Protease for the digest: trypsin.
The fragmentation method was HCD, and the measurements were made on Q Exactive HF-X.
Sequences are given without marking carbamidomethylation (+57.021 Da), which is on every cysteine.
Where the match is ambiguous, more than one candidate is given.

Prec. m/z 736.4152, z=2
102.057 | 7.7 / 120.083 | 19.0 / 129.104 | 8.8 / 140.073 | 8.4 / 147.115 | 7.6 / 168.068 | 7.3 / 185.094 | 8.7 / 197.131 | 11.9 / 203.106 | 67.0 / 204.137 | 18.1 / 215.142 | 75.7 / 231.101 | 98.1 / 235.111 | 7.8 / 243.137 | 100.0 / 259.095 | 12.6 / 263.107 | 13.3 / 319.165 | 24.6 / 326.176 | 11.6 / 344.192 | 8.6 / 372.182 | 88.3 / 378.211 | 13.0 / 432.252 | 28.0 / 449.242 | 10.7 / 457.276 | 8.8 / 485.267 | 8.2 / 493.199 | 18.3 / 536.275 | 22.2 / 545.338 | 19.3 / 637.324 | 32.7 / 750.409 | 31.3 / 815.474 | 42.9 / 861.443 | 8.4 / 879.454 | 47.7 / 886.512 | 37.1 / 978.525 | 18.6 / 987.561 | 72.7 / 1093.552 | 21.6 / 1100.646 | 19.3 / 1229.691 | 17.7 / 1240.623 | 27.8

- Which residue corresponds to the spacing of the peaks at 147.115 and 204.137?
  Between the peaks lies a gap of 57.022, matching glycine (G), for which the residue mass is 57.021.

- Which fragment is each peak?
  147.115 [y1+ +K]; 204.137 [y2+ +G]; 319.165 [y3+ +D]; 432.252 [y4+ +I]; 545.338 [y5+ +I]; 815.474 [y8+ +GNV]; 886.512 [y9+ +A]; 987.561 [y10+ +T]; 1100.646 [y11+ +I]; 1229.691 [y12+ +E]; 243.137 [b2+ +LE]; 372.182 [b3+ +E]; 485.267 [b4+ +I]; 129.104 [y1-H2O+]; 215.142 [a2+]; 259.095 [internal EE]; 102.057 [Imm-E]

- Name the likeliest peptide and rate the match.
    LEEITAGNVIIDGK	0.99
Probable second peptide in the scan: TEFDVELTSAGSSK [z=2] - 231.101 [b2+]; 449.242 [y5+]; 493.199 [b4+]; 536.275 [y6+]; 637.324 [y7+]; 750.409 [y8+]; 879.454 [y9+]; 978.525 [y10+]; 1093.552 [y11+]; 1240.623 [y12+]